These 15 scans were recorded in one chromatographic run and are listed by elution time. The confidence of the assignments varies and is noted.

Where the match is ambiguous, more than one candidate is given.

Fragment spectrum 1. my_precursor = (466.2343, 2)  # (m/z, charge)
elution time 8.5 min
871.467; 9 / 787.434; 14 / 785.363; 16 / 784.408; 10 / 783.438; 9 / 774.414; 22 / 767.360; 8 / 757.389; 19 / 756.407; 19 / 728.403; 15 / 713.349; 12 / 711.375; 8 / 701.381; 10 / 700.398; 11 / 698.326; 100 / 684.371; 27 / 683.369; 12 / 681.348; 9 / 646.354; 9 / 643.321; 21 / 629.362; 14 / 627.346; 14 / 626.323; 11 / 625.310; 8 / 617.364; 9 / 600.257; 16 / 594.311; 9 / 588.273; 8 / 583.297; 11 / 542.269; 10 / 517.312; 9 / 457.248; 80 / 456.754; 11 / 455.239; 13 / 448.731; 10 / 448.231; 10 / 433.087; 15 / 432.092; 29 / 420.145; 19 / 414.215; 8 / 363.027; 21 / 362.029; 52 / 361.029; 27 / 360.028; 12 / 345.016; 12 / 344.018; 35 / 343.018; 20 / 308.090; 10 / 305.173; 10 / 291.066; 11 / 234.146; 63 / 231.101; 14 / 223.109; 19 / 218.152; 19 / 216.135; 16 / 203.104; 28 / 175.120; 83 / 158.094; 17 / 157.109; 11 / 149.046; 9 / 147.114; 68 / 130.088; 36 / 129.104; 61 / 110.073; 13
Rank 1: [+27.9949]-RGNVAGDSK
Confidence: very weak, 30%
Alternatives: none found
Ions assigned:
* 129.104 = y1-H2O
* 130.088 = y1-NH3
* 147.114 = y1
* 157.109 = a1
* 216.135 = y2-H2O
* 234.146 = y2
* 455.239 = b4
* 583.297 = b6
* 698.326 = b7
* 785.363 = b8

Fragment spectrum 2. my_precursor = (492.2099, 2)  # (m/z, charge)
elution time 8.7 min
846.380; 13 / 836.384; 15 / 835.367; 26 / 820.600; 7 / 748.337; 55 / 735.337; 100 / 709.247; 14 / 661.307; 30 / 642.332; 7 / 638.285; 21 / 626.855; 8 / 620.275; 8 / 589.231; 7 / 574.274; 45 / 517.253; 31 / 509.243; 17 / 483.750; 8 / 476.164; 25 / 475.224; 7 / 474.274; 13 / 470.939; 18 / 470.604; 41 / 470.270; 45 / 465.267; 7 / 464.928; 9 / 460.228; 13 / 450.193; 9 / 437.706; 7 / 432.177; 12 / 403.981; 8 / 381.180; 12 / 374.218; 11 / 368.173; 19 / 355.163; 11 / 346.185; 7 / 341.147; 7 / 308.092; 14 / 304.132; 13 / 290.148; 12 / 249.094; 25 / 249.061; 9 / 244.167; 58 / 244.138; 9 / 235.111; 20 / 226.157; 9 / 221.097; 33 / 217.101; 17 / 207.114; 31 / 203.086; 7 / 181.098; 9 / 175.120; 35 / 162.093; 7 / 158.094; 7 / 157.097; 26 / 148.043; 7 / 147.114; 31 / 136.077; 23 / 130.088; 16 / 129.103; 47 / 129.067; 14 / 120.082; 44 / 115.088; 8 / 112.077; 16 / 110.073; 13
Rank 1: M[+15.9949]TPEQM[+31.9898]AK
Confidence: strong, 90%
Alternatives: none found
Modifications: oxidation on M1 and dioxidation on M6
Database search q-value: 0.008
Ions assigned:
* 129.103 = y1-H2O
* 130.088 = y1-NH3
* 147.114 = y1
* 221.097 = a2
* 249.094 = b2
* 355.163 = int. PEQ
* 368.173 = y6++
* 381.180 = y3
* 509.243 = y4
* 589.231 = int. PEQM[+31.9898]A
* 620.275 = y5-H2O
* 638.285 = y5
* 735.337 = y6
* 836.384 = y7

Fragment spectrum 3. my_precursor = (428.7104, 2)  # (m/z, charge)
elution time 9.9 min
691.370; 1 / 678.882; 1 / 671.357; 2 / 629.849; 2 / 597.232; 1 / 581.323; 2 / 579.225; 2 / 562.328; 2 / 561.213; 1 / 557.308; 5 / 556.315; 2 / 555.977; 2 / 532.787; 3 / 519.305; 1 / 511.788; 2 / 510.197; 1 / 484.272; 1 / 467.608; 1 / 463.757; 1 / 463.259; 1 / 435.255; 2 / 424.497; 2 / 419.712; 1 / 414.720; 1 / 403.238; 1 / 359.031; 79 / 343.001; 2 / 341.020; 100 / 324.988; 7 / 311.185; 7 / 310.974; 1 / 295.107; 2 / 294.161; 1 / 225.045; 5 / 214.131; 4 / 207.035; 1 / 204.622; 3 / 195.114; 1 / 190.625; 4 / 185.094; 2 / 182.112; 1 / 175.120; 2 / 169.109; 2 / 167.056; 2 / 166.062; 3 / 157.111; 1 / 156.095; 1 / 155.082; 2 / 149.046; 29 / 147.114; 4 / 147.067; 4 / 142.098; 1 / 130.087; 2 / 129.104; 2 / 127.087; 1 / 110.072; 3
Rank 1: [+27.9949]-HESGASIK
Confidence: weak, 40%
Alternatives: none found
Ions assigned:
* 110.072 = immonium H
* 129.104 = y1-H2O
* 130.087 = y1-NH3
* 147.114 = y1
* 166.062 = b1
* 295.107 = b2
* 419.712 = precursor-H2O++
* 510.197 = b5
* 562.328 = y6
* 579.225 = b6-H2O
* 597.232 = b6
* 691.370 = y7

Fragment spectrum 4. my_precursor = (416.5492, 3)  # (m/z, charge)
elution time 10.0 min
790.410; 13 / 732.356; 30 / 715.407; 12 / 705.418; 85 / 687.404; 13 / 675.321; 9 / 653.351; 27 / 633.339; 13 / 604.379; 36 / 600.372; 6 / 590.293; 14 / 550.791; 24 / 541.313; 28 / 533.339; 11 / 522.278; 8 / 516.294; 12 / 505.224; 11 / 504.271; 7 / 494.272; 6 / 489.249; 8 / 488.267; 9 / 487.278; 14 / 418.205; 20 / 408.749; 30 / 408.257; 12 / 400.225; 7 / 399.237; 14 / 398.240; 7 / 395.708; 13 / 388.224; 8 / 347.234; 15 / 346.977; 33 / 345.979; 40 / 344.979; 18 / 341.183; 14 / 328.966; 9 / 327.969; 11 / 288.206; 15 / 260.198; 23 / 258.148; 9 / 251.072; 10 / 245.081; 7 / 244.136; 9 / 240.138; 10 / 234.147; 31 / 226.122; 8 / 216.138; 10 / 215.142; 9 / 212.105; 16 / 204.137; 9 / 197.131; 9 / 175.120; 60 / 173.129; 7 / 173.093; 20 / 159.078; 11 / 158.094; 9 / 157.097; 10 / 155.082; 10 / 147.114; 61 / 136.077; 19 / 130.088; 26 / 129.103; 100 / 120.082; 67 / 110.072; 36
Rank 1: no peptide assigned

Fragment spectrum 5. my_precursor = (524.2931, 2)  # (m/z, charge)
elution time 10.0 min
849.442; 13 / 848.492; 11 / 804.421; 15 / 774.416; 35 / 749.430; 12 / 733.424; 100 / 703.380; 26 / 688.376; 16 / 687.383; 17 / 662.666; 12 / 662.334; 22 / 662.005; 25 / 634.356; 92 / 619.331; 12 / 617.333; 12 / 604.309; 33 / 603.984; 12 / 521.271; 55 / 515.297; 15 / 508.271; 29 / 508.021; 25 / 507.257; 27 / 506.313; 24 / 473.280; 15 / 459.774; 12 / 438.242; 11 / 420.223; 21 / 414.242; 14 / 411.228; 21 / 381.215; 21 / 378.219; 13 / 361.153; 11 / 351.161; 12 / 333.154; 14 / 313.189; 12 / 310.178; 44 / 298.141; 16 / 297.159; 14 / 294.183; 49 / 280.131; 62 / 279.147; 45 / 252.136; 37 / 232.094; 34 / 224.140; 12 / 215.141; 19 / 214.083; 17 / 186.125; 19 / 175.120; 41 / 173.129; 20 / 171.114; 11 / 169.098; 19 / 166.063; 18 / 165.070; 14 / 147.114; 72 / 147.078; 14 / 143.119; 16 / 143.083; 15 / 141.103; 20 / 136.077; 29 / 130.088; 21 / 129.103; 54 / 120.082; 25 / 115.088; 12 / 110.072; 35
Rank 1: QIGKM[+15.9949]LNAR with an M+1 precursor
Confidence: very weak, 30%
Alternatives: none found
Ions assigned:
* 175.120 = y1
* 224.140 = b2-H2O
* 473.280 = y4
* 687.383 = b6

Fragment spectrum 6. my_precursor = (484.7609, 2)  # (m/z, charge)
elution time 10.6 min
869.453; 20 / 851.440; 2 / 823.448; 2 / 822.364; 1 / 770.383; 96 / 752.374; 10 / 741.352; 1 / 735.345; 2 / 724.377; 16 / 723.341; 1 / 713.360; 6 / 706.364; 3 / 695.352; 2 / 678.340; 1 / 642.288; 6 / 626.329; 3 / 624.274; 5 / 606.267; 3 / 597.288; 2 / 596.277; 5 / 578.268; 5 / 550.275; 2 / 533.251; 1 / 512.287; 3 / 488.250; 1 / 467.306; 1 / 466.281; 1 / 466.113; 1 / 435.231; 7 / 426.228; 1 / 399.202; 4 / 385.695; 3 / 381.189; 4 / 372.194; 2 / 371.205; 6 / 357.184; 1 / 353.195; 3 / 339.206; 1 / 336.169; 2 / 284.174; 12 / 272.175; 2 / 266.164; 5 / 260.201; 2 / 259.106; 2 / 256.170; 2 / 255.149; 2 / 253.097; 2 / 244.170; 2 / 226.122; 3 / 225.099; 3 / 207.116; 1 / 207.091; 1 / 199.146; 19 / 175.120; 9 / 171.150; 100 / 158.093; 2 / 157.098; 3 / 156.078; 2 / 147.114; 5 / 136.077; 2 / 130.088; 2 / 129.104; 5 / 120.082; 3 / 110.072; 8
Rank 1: VVGSNIS[+27.9949]HK
Confidence: strong, 85%
Alternatives: none found
Modifications: formylation on S7
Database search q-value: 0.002
Ions assigned:
* 110.072 = immonium H
* 129.104 = y1-H2O
* 130.088 = y1-NH3
* 147.114 = y1
* 157.098 = int. VG
* 171.150 = a2
* 199.146 = b2
* 225.099 = int. S[+27.9949]H-CO
* 253.097 = int. S[+27.9949]H
* 256.170 = b3
* 259.106 = int. GSN
* 266.164 = y2-H2O
* 284.174 = y2
* 357.184 = y6++
* 381.189 = y3-H2O
* 385.695 = y7++
* 399.202 = y3
* 426.228 = y8-H2O++
* 435.231 = y8++
* 512.287 = y4
* 626.329 = y5
* 695.352 = y6-H2O
* 713.360 = y6
* 752.374 = y7-H2O
* 770.383 = y7
* 851.440 = y8-H2O
* 869.453 = y8

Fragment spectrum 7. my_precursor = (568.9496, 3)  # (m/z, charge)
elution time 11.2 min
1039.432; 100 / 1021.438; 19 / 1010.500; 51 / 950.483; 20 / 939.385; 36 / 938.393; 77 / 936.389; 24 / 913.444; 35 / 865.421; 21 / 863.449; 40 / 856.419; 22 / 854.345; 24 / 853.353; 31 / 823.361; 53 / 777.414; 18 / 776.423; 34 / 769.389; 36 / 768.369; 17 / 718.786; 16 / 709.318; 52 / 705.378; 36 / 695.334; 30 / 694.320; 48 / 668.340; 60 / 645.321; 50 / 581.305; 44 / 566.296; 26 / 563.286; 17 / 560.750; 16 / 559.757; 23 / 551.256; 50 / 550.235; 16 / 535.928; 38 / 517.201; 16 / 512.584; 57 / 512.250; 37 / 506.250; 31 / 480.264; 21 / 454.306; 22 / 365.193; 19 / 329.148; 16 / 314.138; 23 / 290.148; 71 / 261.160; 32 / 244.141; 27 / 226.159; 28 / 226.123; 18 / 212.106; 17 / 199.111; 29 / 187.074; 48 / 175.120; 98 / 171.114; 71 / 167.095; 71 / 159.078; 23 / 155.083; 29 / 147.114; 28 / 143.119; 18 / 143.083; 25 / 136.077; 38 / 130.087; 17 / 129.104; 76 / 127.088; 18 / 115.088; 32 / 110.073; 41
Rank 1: VAH[+57.0215]SDKPGSTSTASFR
Confidence: weak, 60%
Alternatives: VAHSD[+57.0215]KPGSTSTASFR - very weak, 10%
Ions assigned (first sequence):
* 110.073 = immonium H
* 143.119 = a2
* 171.114 = b2
* 175.120 = y1
* 365.193 = b3
* 480.264 = y4
* 512.250 = y14+++
* 512.584 = y14+++ M+1
* 535.928 = y15+++
* 563.286 = precursor-NH3+++
* 581.305 = y5
* 668.340 = y6
* 769.389 = y7
* 856.419 = y8
* 913.444 = y9
* 1010.500 = y10

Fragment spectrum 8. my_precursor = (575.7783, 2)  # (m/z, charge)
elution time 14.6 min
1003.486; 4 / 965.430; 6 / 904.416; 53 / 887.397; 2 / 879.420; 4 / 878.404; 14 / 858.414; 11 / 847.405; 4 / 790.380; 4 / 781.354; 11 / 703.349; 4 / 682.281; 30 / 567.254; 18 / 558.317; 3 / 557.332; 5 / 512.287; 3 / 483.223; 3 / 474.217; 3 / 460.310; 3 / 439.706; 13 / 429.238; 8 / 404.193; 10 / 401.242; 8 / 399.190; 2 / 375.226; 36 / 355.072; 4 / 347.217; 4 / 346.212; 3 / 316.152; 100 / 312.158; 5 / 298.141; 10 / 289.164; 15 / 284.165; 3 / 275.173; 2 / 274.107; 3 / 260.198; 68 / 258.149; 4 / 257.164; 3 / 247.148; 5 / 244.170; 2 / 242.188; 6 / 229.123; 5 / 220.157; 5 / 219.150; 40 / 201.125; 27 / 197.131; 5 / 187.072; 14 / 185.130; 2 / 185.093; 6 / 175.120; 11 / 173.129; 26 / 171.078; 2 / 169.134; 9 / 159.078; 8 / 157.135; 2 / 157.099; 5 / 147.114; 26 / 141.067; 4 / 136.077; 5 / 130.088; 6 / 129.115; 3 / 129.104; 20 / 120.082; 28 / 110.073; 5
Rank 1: FVGGSGQVS[+27.9949]ER
Confidence: moderate, 65%
Alternatives: none found
Ions assigned:
* 120.082 = immonium F
* 129.115 = immonium R
* 175.120 = y1
* 219.150 = a2
* 247.148 = b2
* 703.349 = y6
* 790.380 = y7
* 847.405 = b9
* 887.397 = y9-NH3
* 904.416 = y9
* 1003.486 = y10

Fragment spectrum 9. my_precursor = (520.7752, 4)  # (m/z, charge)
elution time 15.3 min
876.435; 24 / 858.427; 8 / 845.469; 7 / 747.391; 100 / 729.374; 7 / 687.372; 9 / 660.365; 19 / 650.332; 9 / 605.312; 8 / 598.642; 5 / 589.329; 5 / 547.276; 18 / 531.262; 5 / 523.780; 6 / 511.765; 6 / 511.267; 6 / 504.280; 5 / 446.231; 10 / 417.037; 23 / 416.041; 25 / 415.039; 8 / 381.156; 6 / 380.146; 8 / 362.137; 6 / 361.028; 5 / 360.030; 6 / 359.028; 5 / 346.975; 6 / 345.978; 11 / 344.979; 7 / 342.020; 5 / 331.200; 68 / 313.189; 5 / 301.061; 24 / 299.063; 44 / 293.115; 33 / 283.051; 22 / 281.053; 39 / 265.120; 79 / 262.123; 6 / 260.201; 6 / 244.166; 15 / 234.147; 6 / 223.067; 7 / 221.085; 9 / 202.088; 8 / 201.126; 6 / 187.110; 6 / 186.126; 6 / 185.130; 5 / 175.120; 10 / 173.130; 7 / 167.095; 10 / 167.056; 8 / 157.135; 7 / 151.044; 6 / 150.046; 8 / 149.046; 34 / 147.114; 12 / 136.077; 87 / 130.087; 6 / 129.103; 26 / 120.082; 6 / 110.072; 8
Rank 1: TGKPM[+15.9949]INLYTDKD[+57.0215]TGKPK
Confidence: very weak, 15%
Alternatives: TGKPM[+15.9949]INLYTD[+57.0215]KDTGKPK - very weak, 15%; TGKPM[+15.9949]INLYTDK[+57.0215]DTGKPK - very weak, 5%
Ions assigned (first sequence):
* 129.103 = y1-H2O
* 130.087 = y1-NH3
* 136.077 = immonium Y
* 147.114 = y1
* 244.166 = y2
* 523.780 = y9++
* 531.262 = b5
* 598.642 = y15+++
* 605.312 = y10++

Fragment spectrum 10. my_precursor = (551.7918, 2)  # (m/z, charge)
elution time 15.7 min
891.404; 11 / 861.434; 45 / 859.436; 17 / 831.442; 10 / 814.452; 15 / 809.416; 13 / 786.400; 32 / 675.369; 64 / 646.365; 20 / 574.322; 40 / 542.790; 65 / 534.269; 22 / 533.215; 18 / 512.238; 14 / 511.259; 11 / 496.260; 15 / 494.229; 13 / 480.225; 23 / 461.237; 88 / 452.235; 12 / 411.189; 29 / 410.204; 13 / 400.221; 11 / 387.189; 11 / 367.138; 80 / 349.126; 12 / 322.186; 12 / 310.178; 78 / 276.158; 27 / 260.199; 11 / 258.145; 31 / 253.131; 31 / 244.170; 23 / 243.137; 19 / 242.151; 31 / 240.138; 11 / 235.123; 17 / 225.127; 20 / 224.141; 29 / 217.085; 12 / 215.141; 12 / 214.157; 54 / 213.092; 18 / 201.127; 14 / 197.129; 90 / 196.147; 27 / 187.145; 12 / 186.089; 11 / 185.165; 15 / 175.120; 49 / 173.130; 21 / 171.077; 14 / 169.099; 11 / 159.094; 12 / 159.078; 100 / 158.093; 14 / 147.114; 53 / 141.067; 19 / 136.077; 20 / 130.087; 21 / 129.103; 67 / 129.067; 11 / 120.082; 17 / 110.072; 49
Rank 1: QLE[+57.0215]TLGQEK
Confidence: strong, 90%
Alternatives: none found
Modifications: carbamidomethylation on E3
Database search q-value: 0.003
Ions assigned:
* 129.103 = y1-H2O
* 130.087 = y1-NH3
* 147.114 = y1
* 214.157 = a2
* 224.141 = b2-H2O
* 225.127 = b2-NH3
* 242.151 = b2
* 258.145 = y2-H2O
* 276.158 = y2
* 387.189 = y3-NH3
* 400.221 = a3
* 410.204 = b3-H2O
* 411.189 = b3-NH3
* 461.237 = y4
* 512.238 = b4-NH3
* 542.790 = precursor-H2O++
* 574.322 = y5
* 675.369 = y6
* 809.416 = b7-H2O
* 861.434 = y7

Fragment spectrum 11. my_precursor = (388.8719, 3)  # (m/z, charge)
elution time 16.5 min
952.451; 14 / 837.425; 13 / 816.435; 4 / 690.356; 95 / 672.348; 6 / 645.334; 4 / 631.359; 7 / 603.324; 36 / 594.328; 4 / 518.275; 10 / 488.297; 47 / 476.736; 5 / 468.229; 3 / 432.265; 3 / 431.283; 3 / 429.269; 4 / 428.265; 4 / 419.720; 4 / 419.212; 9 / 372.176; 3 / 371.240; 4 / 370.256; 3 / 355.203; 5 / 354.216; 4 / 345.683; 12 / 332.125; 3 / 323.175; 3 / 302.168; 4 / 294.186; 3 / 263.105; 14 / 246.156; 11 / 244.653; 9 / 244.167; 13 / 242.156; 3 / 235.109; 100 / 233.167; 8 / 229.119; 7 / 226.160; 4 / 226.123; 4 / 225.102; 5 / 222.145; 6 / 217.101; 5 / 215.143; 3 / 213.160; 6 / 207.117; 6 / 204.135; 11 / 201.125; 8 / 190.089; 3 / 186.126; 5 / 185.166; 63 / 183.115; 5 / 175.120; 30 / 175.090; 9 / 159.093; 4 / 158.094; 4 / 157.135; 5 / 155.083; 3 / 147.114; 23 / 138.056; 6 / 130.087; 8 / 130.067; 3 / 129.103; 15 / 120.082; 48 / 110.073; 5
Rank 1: VIDFSDGK[+57.0215]AR
Confidence: moderate, 75%
Alternatives: none found
Ions assigned:
* 120.082 = immonium F
* 158.094 = y1-NH3
* 175.120 = y1
* 185.166 = a2
* 201.125 = int. ID-CO
* 213.160 = b2
* 229.119 = int. ID
* 235.109 = int. FS
* 244.653 = y4++
* 246.156 = y2
* 263.105 = int. DF
* 302.168 = y5++
* 345.683 = y6++
* 419.212 = y7++
* 476.736 = y8++
* 488.297 = y4
* 603.324 = y5
* 672.348 = y6-H2O
* 690.356 = y6
* 837.425 = y7
* 952.451 = y8

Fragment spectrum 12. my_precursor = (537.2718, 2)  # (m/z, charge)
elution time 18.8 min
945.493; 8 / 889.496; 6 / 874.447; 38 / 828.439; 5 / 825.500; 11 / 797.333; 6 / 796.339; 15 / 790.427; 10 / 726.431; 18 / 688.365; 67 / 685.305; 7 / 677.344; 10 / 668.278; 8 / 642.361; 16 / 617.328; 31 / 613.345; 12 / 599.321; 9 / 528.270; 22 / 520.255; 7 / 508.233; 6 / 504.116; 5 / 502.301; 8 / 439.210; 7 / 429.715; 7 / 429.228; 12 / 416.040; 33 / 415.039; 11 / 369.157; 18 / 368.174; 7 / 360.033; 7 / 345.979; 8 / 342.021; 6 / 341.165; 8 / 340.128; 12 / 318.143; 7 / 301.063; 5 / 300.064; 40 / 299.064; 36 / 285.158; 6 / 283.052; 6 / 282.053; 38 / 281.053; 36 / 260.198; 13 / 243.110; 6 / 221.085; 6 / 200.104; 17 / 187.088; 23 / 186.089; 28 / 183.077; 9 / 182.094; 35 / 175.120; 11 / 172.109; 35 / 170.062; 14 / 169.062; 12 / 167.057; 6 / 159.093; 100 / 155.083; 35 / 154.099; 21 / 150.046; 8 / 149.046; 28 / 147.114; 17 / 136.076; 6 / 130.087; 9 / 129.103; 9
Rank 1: QAWAS[+27.9949]NQLK
Confidence: strong, 90%
Alternatives: none found
Modifications: formylation on S5
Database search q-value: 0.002
Ions assigned:
* 129.103 = y1-H2O
* 130.087 = y1-NH3
* 147.114 = y1
* 159.093 = immonium W
* 172.109 = a2
* 182.094 = b2-H2O
* 183.077 = b2-NH3
* 200.104 = b2
* 243.110 = int. NQ
* 260.198 = y2
* 368.174 = b3-H2O
* 369.157 = b3-NH3
* 439.210 = b4-H2O
* 502.301 = y4
* 528.270 = precursor-H2O++
* 599.321 = y5-H2O
* 617.328 = y5
* 668.278 = b6-H2O
* 688.365 = y6
* 796.339 = b7-H2O
* 797.333 = b7-NH3
* 874.447 = y7
* 945.493 = y8

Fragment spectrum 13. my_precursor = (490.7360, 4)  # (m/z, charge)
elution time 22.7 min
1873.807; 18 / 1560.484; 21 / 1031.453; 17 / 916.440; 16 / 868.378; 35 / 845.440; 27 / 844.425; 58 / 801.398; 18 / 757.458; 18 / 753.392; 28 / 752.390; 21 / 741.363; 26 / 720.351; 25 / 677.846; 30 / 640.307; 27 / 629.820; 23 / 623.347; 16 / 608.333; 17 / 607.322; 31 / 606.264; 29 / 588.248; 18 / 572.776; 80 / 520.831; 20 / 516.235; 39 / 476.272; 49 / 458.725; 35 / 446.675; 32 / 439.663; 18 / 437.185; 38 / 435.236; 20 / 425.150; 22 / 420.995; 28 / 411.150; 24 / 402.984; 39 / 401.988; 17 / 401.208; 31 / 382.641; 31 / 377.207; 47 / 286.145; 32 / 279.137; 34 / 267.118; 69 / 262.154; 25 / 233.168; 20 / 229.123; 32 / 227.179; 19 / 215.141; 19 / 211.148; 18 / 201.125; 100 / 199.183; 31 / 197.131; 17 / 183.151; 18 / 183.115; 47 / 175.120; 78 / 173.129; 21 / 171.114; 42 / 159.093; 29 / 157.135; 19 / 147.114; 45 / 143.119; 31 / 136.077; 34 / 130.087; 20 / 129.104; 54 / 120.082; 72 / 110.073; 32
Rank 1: AGSM[+15.9949]KDPLLDDH[+57.0215]GDFIR
Confidence: very weak, 30%
Alternatives: AGSM[+15.9949]KDPLLDDHGD[+57.0215]FIR - very weak, 5%
Ions assigned (first sequence):
* 110.073 = immonium H
* 120.082 = immonium F
* 175.120 = y1
* 401.208 = y6++
* 458.725 = y7++
* 516.235 = y8++
* 572.776 = y9++
* 588.248 = b6-H2O
* 606.264 = b6
* 607.322 = y5
* 677.846 = y11++
* 801.398 = y6
* 916.440 = y7
* 1031.453 = y8

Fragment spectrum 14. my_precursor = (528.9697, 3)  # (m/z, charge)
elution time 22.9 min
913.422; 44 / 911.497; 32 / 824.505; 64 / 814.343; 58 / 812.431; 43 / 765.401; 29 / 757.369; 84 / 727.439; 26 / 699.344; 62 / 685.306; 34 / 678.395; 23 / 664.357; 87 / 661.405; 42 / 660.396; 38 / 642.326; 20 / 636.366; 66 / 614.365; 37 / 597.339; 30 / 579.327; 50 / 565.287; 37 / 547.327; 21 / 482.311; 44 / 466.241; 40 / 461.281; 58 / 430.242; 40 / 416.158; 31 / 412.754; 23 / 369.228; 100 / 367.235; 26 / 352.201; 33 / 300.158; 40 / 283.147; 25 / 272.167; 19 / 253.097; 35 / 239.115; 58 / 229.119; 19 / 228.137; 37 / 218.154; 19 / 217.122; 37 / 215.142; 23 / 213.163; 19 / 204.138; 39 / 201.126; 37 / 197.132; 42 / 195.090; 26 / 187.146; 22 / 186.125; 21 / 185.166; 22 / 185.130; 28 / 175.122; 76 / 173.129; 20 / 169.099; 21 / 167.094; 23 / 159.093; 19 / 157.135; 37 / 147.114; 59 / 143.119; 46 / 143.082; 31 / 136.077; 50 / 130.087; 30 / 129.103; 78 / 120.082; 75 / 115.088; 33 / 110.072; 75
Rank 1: RHEAAVPPLAIPSAR
Confidence: very strong, 99%
Alternatives: none found
Modifications: none
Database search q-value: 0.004
Ions assigned:
* 110.072 = immonium H
* 175.122 = y1
* 239.115 = b4-NH3++
* 272.167 = y5++
* 283.147 = b5++
* 412.754 = y8++
* 430.242 = y4
* 461.281 = y9++
* 565.287 = b5
* 597.339 = y6-NH3
* 614.365 = y6
* 664.357 = b6
* 824.505 = y8

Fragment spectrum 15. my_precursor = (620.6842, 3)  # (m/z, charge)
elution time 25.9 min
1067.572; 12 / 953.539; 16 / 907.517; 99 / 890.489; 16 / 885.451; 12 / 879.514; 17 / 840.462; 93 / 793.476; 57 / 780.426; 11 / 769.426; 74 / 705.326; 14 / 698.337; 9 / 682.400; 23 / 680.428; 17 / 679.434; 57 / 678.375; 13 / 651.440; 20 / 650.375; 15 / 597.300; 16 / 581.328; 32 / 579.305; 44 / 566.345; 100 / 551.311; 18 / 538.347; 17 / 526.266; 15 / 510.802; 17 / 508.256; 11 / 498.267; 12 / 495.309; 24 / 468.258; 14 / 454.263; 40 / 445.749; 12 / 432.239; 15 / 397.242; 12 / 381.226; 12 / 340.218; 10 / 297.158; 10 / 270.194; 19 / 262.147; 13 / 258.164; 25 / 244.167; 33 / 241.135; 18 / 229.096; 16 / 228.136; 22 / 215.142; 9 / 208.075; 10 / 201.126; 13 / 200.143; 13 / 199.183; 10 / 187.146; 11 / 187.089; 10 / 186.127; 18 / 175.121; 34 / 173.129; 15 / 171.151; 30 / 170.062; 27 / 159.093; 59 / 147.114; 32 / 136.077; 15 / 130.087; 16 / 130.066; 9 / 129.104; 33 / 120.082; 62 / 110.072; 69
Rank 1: unassigned

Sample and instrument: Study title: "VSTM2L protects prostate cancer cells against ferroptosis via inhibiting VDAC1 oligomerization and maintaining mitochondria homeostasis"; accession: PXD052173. Sample organism: Homo sapiens. The sample: strain: LNCaP; material: cells; health: prostate cancer; genotype: overexpression of 3xFlag-VSTM2L; treatment: anti-Flag pull-down of VSTM2L; extract: anti-Flag immunoprecipitate, gel bands. The enzyme used for digestion was trypsin. The measurements used Q Exactive HF as the mass spectrometer and HCD for fragmentation.